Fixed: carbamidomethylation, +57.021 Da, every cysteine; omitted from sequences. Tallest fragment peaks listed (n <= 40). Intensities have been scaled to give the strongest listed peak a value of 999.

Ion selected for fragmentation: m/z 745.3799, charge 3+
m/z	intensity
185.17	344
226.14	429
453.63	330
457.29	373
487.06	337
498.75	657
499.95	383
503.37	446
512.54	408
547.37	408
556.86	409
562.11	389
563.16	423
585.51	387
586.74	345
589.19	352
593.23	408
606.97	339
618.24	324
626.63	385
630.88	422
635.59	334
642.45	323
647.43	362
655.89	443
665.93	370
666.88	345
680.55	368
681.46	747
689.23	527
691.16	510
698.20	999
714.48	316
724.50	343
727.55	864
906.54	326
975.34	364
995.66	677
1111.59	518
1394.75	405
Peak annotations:
  457.29 y4
  714.48 y6 +EK
  995.66 y9 +PAL
  1394.75 y13
  698.20 y13(2+)
  975.34 y18(2+)
  185.17 b2 +LA
  585.51 y5 or y11(2+)
Match: LATGSCSYPQSSPALEKPGRK
Conf.: 0.90
Precursor error: +0.8 ppm
Share of listed intensity explained: 22%
Backbone bonds with an ion: 6 of 20
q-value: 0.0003
Neutral mass: 2233.118 Da
Order taken from the database: L1-A2, G4-Y8, P9-S12, P13-L15, E16-K17, P18-K21

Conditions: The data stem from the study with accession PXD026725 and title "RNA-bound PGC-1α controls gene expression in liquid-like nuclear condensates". Organism: Mus musculus. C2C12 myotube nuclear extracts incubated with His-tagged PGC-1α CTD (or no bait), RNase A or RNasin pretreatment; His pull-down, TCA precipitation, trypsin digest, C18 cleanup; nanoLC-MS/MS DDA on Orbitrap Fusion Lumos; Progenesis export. Digestion was done with trypsin. Low-resolution MS/MS; allow 0.5 m/z on fragment masses.